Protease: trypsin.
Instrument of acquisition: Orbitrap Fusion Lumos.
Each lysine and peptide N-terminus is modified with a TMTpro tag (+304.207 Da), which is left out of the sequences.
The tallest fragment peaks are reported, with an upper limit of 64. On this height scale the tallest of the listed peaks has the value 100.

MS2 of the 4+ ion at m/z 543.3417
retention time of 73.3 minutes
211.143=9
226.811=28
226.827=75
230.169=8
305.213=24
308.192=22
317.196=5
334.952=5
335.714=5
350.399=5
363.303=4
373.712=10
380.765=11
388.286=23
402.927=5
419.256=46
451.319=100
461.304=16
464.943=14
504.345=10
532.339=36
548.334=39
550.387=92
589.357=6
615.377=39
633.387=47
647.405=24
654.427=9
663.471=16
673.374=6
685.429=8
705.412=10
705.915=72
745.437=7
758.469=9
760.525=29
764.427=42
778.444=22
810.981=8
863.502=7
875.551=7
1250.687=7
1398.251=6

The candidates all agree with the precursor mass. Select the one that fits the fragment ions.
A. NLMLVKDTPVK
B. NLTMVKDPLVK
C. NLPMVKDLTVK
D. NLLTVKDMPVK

(B)
b and y ions matched to peaks: 8 for A, 14 for B, 5 for C and 5 for D.

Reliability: near certain, 99%
Annotated peaks:
m/z 211.143: int(PL)
m/z 305.213: intact tag
m/z 380.765: y_4++
m/z 419.256: b_1
m/z 451.319: y_1
m/z 504.345: a_2
m/z 532.339: b_2
m/z 548.334: int(KD)
m/z 550.387: y_2
m/z 615.377: b_3-H2O
m/z 633.387: b_3
m/z 647.405: int(VKD)
m/z 654.427: y_6++
m/z 663.471: y_3
m/z 705.915: b_7++
m/z 745.437: b_8-H2O++
m/z 758.469: int(KDPL)
m/z 760.525: y_4
m/z 764.427: b_4
m/z 778.444: int(MVKD)
m/z 810.981: b_9++
m/z 863.502: b_5
m/z 875.551: y_5